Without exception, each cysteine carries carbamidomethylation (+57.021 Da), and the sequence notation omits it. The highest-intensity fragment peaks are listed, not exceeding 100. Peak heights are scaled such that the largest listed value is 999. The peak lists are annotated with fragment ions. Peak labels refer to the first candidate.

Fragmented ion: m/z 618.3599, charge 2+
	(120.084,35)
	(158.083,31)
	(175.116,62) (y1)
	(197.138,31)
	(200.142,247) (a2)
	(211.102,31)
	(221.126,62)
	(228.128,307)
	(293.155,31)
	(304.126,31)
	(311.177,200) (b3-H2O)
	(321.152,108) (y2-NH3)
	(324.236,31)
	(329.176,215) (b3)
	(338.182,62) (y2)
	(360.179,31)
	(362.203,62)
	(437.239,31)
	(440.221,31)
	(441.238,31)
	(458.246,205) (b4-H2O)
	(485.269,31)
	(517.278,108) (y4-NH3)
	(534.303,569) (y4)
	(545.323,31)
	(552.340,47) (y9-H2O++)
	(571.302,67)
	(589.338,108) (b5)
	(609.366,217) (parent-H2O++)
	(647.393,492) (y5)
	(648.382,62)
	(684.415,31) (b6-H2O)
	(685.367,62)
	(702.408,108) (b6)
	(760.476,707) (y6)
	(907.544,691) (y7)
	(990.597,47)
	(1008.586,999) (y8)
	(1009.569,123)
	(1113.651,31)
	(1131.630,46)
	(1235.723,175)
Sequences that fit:
#1 NLTFLLPVYR (prob. 0.99)
Chemical formula: C60H94N14O14 | Precursor error: -1.7 ppm | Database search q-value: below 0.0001 | Protein match: Solute carrier family 23 member 1 (Slc23a1, Q9Z2J0) | Residues: 237-246 | Taxon: Mus musculus | Measured neutral mass: 1234.705 Da | Residues whose order the peaks leave open: N1-L2, P7-V8

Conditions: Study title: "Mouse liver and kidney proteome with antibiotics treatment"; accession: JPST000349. Source species: Mus musculus. Recorded for this sample: material: kidney. The peptides result from digestion with trypsin. The peptides were measured on TripleTOF 5600.